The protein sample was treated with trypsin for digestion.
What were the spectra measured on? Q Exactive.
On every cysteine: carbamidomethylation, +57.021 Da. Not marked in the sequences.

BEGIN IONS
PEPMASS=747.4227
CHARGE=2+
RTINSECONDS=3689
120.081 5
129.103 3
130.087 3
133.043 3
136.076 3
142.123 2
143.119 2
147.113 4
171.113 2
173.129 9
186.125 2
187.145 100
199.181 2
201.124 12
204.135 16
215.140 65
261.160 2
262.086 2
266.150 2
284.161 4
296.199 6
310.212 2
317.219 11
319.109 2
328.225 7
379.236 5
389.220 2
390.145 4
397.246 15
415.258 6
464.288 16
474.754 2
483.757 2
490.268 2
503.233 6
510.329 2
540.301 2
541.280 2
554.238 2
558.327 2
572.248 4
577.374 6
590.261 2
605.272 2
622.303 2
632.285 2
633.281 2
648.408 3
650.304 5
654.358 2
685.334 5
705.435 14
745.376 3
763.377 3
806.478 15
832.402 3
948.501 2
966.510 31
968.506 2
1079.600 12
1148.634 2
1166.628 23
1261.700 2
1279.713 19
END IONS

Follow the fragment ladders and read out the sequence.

The uncharged mass of the precursor at m/z 747.4227 (2+) is 1492.831 Da.

y series, C-terminal end first, starting from the mass of water plus a proton (19.018):
y1 147.113: +128.095 = K
y2 204.135: +57.022 = G
y3 317.219: +113.084 = L/I
y4 464.288: +147.069 = F
y5 577.374: +113.086 = L/I
y6 648.408: +71.034 = A
y7 705.435: +57.027 = G
y8 806.478: +101.043 = T
y9 966.510: +160.032 = C(+57.02)
y10 1079.600: +113.090 = L/I
y11 1166.628: +87.028 = S
y12 1279.713: +113.085 = L/I
How far from the last y ion to MH+? 214.13 = maybe L/I + T; order not shown

Here is the b series, read from the N-terminus and starting from a proton (1.007):
b2 215.140: +214.133 = maybe L/I + T; order not shown
b3 328.225: +113.085 = L/I
b4 415.258: +87.033 = S

Sequence with mass gaps: [214.133]LSLCTGALFLGK. L stands for leucine or isoleucine, which have the same mass.

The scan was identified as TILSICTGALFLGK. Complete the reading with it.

TI accounts for the 214.133 gap (calc. 214.132).
The peptide's calculated mass is 1492.832 Da.

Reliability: 0.99
Identified fragments: imm. F (120.081), y1-H2O (129.103), y1-NH3 (130.087), imm. C(cam) (133.043), int LG-CO (143.119), y1 (147.113), int LG (171.113), int LS-CO (173.129), y2-H2O (186.125), a2 (187.145), int LS (201.124), y2 (204.135), b2 (215.140), int LF (261.160), int CT (262.086), b3-H2O (310.212), y3 (317.219), int CTG (319.109), b3 (328.225), int GALF (389.220), int CTGA (390.145), b4-H2O (397.246), b4 (415.258), y4 (464.288), y9-H2O++ (474.754), y9++ (483.757), b5-H2O (510.329), y10++ (540.301), y5 (577.374), y6 (648.408), y7 (705.435), y8 (806.478), y9-H2O (948.501), y9 (966.510), y10 (1079.600), y11 (1166.628), y12-H2O (1261.700), y12 (1279.713)